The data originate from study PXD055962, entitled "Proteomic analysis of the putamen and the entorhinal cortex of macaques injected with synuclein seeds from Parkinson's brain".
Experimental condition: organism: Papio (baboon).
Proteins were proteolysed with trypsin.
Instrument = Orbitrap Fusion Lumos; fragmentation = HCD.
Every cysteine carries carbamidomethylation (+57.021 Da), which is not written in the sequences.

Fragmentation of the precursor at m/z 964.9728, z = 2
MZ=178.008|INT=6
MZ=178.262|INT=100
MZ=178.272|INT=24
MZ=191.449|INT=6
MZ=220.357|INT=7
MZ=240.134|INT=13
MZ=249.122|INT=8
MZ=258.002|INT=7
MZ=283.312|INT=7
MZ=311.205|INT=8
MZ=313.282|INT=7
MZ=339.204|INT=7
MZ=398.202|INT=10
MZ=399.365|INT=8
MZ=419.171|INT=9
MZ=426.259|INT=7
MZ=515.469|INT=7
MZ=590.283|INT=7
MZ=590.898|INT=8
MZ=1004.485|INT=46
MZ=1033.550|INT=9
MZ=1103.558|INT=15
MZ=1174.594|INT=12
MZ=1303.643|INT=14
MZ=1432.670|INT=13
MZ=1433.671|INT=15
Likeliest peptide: ASPAAVEEAVPE(me)WASCLK (35%)
Precursor neutral mass: 1927.931 Da
Fragment annotation:
m/z 240.134: PAA internal
m/z 339.204: PAAV internal
m/z 398.202: b5
m/z 1004.485: y8
m/z 1103.558: y9
m/z 1174.594: y10
m/z 1303.643: y11
m/z 1432.670: y12
m/z 1433.671: y12 M+1